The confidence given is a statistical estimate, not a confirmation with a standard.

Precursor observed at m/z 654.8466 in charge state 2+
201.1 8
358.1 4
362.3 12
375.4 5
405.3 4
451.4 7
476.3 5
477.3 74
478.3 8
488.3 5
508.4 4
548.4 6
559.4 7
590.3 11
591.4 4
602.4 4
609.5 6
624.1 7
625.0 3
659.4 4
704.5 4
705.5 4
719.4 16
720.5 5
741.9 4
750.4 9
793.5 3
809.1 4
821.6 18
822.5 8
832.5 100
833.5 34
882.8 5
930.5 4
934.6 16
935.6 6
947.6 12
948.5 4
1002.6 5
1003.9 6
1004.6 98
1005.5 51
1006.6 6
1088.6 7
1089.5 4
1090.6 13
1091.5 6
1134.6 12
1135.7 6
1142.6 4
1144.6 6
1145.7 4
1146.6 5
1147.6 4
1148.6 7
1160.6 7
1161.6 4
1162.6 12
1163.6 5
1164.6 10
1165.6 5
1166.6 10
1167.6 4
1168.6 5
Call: (itraq8)-GDLC(cam)ALAER (firm)
PTMs: an iTRAQ 8-plex tag on the N-terminus and carbamidomethylation on C4; Molecular formula: C47[13C]7H93N16[15N]O18S; Theoretical neutral mass: 1307.6810 Da; Precursor error: -1.8 ppm; Explained intensity: 50%; Cleavages seen: 7 of 8; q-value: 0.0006; Neutral mass: 1307.679 Da; Order not shown by the fragments: A7-E8
Marked peaks:
b(1)	362.3
y(3)	375.4
b(2)	477.3
b(2) isotope	478.3
y(4)	488.3
y(5)	559.4
b(3)	590.3
b(3) isotope	591.4
y(6)	719.4
y(6) isotope	720.5
b(4)	750.4
a(5)	793.5
b(5)	821.6
b(5) isotope	822.5
y(7)	832.5
y(7) isotope	833.5
y(8)-NH3	930.5
b(6)	934.6
b(6) isotope	935.6
y(8)	947.6
y(8) isotope	948.5
b(8)	1134.6
b(8) isotope	1135.7

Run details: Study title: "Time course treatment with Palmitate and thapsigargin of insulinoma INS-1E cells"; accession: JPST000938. The material is from Rattus rattus. Sample details: material: INS-1E insulinoma cells; strain: INS-1E. The digest was prepared with trypsin. Mass spectrometer: LTQ Orbitrap Velos. Fragmentation method: CID. Fragment masses are of low resolution, good to about 0.5 m/z.